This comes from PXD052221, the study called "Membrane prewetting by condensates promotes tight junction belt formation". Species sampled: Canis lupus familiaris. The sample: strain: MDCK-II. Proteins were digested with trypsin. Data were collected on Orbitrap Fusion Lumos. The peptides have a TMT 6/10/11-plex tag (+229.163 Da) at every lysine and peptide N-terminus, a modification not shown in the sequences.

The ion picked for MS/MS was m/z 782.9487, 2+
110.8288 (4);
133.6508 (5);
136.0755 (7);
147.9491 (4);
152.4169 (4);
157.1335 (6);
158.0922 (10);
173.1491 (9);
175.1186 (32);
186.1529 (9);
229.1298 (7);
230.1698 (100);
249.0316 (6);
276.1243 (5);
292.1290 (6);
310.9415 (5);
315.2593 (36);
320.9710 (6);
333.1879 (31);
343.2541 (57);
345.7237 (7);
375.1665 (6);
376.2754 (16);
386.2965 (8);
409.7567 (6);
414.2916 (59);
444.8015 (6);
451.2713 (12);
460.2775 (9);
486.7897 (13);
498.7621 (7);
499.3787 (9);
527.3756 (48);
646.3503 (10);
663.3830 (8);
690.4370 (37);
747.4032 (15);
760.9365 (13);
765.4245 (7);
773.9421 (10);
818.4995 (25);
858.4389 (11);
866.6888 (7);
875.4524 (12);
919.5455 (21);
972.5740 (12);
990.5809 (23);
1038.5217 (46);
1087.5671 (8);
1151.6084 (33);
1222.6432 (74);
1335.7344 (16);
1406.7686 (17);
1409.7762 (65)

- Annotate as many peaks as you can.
  y1 +R: 175.1186
y3 +SA: 333.1879
y6 +AIE: 646.3503
y7 +T: 747.4032
y8 +Q: 875.4524
y9 +Y: 1038.5217
y10 +L: 1151.6084
y11 +A: 1222.6432
b1 +L: 343.2541
b2 +A: 414.2916
b3 +L: 527.3756
b4 +Y: 690.4370
b5 +Q: 818.4995
b6 +T: 919.5455
b7 +A: 990.5809
y1-NH3: 158.0922
y2-NH3: 229.1298
y8-NH3: 858.4389
b7-H2O: 972.5740
a1: 315.2593
a2: 386.2965
a3: 499.3787
precursor-H2O(2+): 773.9421
int. YQ: 292.1290
immonium Y: 136.0755
intact tag: 230.1698

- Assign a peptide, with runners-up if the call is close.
  LALYQTAIESAR, probability 99%

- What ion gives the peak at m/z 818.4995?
  The ion at m/z 818.4995 is b5, corresponding to the first 5 residues (LALYQ), charge 1+.

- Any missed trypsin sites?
  Missed sites: 0.

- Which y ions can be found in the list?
  y1, y3, y6, y7, y8, y9, y10 and y11.

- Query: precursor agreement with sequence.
  +0.3 ppm, based on a calculated m/z of 782.9484.